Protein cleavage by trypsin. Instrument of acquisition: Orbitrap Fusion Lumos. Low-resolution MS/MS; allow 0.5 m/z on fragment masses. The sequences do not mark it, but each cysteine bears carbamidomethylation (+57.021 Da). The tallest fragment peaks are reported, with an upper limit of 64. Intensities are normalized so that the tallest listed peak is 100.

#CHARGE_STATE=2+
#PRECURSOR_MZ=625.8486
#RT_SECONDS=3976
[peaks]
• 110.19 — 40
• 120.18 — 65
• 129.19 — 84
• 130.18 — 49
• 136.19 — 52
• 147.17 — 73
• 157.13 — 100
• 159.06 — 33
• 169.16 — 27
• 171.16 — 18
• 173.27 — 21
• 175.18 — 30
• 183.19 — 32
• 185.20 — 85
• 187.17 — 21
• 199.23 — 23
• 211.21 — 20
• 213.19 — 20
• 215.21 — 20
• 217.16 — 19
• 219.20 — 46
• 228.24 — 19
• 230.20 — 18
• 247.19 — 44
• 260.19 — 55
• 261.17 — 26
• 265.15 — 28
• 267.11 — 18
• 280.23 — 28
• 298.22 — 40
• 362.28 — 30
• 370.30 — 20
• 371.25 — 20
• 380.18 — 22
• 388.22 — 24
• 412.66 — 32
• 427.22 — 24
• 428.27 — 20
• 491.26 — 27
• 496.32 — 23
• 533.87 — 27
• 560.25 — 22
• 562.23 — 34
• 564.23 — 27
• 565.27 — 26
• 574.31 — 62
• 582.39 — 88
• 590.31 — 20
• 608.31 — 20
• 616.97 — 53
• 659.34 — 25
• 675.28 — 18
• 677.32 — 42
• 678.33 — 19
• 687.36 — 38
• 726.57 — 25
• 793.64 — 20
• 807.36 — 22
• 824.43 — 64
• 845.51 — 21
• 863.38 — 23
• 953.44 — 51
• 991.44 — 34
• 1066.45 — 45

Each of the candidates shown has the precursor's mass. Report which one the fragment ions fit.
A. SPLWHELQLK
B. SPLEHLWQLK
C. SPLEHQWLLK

B: SPLEHLWQLK. A count of matched b and y ions gives 12 for A, 19 for B and 15 for C.

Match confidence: 0.99
Peaks accounted for:
147.17	y1
260.19	y2
388.22	y3
574.31	y4
687.36	y5
824.43	y6
412.66	y6 2+
953.44	y7
1066.45	y8
533.87	y8 2+
582.39	y9 2+
185.20	b2
298.22	b3
427.22	b4
564.23	b5
677.32	b6
863.38	b7
991.44	b8
496.32	b8 2+
370.30	y3-H2O
659.34	b6-H2O
157.13	a2
616.97	precursor-H2O 2+
110.19	H immonium
159.06	W immonium
678.33	b6 iso1